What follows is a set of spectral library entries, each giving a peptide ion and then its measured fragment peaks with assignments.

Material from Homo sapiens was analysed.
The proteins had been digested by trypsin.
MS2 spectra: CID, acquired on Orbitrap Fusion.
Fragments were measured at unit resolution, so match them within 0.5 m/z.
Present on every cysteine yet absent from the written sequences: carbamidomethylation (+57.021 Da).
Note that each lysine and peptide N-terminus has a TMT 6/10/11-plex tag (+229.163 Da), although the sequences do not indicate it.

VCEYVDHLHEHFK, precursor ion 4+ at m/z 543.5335
230.2 : 6, 249.1 : 4, 262.5 : 4, 330.8 : 24 <y3++>, 376.2 : 33 <y1+>
377.5 : 12, 386.4 : 10, 393.1 : 48 <y7+++>, 395.6 : 8, 404.2 : 6
431.5 : 13 <y8+++>, 458.4 : 4, 464.2 : 35 <y9+++ or y5++>, 475.1 : 4, 489.3 : 11 <b2+>
504.9 : 6, 511.7 : 6, 512.7 : 7, 518.9 : 58 <y10+++>, 520.6 : 30 <y6++>
523.3 : 56 <y2+>, 524.3 : 13 <y2+ isotope>, 527.6 : 7, 529.9 : 4, 532.0 : 13
534.8 : 12, 535.4 : 6, 537.8 : 13, 539.1 : 9 <prec-H2O++++>, 550.6 : 11 <b11+++>
553.0 : 6, 566.7 : 12 <b7++>, 567.6 : 9, 577.9 : 7, 589.1 : 44 <y7++>
590.3 : 23 <a3+>, 599.6 : 13 <b12+++>, 605.5 : 11, 613.6 : 12, 618.3 : 61 <b3+>
619.6 : 18, 623.7 : 11 <b8++>, 637.8 : 13, 646.7 : 100 <y8++>, 648.5 : 5
649.4 : 6, 660.4 : 8 <y3+>, 672.3 : 9, 678.0 : 7, 684.7 : 6
686.9 : 6 <y9-H2O++>, 692.2 : 19 <b9++>, 696.1 : 37 <y9++>, 697.0 : 11, 747.8 : 7
756.8 : 47 <b10++>, 777.8 : 9 <y10++>, 781.4 : 26 <b4+>, 782.4 : 14 <b4+ isotope>, 783.6 : 4
825.6 : 8, 880.5 : 5 <b5+>, 995.5 : 12 <b6+>, 996.5 : 9 <b6+ isotope>
Confidence: 99%

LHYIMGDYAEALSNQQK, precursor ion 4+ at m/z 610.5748
308.0 : 6, 316.9 : 4, 322.3 : 5, 330.2 : 3, 356.7 : 5
364.8 : 5, 365.5 : 6, 374.0 : 7, 376.3 : 50 <y1+>, 377.4 : 7 <y1+ isotope>
378.9 : 15 <b4++>, 400.4 : 4, 409.0 : 10, 417.5 : 12 <y5++>, 444.6 : 8 <b5++>
458.3 : 3, 465.5 : 5, 472.9 : 3, 475.2 : 3, 480.4 : 4 <b2+>
487.3 : 3 <y2-NH3+>, 498.8 : 23, 501.0 : 4, 504.3 : 34 <y2+>, 505.5 : 9
530.2 : 5, 531.0 : 6, 536.6 : 36, 556.5 : 5, 559.6 : 8
560.9 : 3, 565.6 : 26, 597.9 : 21, 602.1 : 64, 603.4 : 4
632.4 : 9 <y3+>, 633.4 : 3 <y3+ isotope>, 640.5 : 14, 643.3 : 5 <b3+>, 646.4 : 70
648.0 : 11, 683.2 : 27, 689.1 : 39, 712.3 : 39 <b10++>, 729.3 : 4
730.4 : 3, 740.2 : 3, 746.3 : 5 <y4+>, 747.8 : 100 <b11++>, 768.7 : 11
799.4 : 3, 804.4 : 61 <b12++>, 816.5 : 9 <y5-NH3+>, 817.6 : 4 <y5-NH3+ isotope>, 833.5 : 10 <y5+>
834.5 : 16, 838.9 : 15, 843.1 : 3, 847.4 : 9 <b13++>, 848.2 : 18
890.9 : 3, 896.1 : 7, 904.9 : 9 <b14++>, 969.0 : 7
Confidence: 99%